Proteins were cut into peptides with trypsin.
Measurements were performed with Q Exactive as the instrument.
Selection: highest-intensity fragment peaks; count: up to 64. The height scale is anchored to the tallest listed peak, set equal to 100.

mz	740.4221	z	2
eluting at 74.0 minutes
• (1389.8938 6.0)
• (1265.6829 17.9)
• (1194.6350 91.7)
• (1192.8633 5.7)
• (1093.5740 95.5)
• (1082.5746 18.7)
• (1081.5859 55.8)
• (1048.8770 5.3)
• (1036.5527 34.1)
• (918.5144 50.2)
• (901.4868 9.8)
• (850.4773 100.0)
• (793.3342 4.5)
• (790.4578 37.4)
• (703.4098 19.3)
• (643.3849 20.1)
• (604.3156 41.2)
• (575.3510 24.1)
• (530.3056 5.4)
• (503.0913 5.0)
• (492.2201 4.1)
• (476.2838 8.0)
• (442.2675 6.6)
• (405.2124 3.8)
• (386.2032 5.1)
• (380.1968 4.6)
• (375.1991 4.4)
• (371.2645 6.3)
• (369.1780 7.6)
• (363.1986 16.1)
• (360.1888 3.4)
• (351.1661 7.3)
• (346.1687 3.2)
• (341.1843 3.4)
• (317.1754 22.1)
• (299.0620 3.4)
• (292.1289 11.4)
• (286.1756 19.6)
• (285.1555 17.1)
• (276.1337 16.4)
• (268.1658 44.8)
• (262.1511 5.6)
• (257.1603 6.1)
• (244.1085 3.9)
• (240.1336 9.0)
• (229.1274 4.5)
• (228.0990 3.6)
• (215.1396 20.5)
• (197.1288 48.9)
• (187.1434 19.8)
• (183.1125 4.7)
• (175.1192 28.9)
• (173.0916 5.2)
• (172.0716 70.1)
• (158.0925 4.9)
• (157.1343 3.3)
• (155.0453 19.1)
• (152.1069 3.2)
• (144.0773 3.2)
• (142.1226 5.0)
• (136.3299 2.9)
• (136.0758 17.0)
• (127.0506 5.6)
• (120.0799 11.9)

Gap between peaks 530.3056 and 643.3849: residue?
They sit 113.0793 apart, and that matches leucine or isoleucine (L/I) (residue mass 113.0841).

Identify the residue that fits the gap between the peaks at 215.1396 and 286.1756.
They sit 71.0360 apart, and that matches alanine (A) (residue mass 71.0371).

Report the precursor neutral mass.
Using (m/z − 1.00728) × 2, the mass is 1478.830 Da.

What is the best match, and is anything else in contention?
ITALYQFLNGIAR, firm

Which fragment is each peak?
y1 at 175.1192, y5 at 530.3056, y6 at 643.3849, y7 at 790.4578, y8 at 918.5144, y9 at 1081.5859, y11 at 1265.6829, b2 at 215.1396, b3 at 286.1756, y1-NH3 at 158.0925, y2-NH3 at 229.1274, y8-NH3 at 901.4868, b2-H2O at 197.1288, b3-H2O at 268.1658, a2 at 187.1434, internal-LYQ at 405.2124, immonium F at 120.0799, immonium Y at 136.0758
Looks chimeric with: GNLTGWFQVLTSR [z=2] - b2 at 172.0716, y2 at 262.1511, b3 at 285.1555, y3 at 363.1986, b4 at 386.2032, y4 at 476.2838, y5 at 575.3510, y6 at 703.4098, y7 at 850.4773, y8 at 1036.5527, y9 at 1093.5740, y10 at 1194.6350